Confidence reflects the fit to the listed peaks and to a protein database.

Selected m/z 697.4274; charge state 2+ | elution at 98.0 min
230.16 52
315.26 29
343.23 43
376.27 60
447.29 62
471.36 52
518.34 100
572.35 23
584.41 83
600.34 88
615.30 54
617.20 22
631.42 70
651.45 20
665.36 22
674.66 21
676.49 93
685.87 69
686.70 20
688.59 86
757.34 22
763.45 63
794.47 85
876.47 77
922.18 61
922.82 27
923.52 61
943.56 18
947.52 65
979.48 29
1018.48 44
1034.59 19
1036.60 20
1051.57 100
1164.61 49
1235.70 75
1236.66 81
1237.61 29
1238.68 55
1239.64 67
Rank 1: (tmt)-LQEYLAAK(tmt)
P(correct): 99%
Lower-ranked matches: n/a
Formula: C59[13C]8H110N12[15N]2O17
Theoretical neutral mass: 1392.8382 Da
Matched intensity: 53%
Backbone bonds with an ion: 7 of 7
Observed mass: 1392.840 Da
Peak labels: 376.27: y1, 447.29: y2, 518.34: y3, 631.42: y4, 794.47: y5, 923.52: y6, 1051.57: y7, 343.23: b1, 471.36: b2, 600.34: b3, 763.45: b4, 876.47: b5, 947.52: b6, 1018.48: b7, 1034.59: y7-NH3, 315.26: a1, 572.35: a3, 688.59: p-H2O^2+

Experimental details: Sample species: Homo sapiens. Sample details: run type: fraction series; strain: Jurkat; material: cells; health: T-cell acute lymphoblastic leukemia cell line; time: 4 hours; tmt channels: vehicle (DMSO) x3, ALV1 1 µM, ALV2 1 µM; fraction: 6. Digestion of the proteins employed trypsin. Acquisition: CID on Orbitrap Fusion Lumos. Fragment tolerance: 0.5 m/z.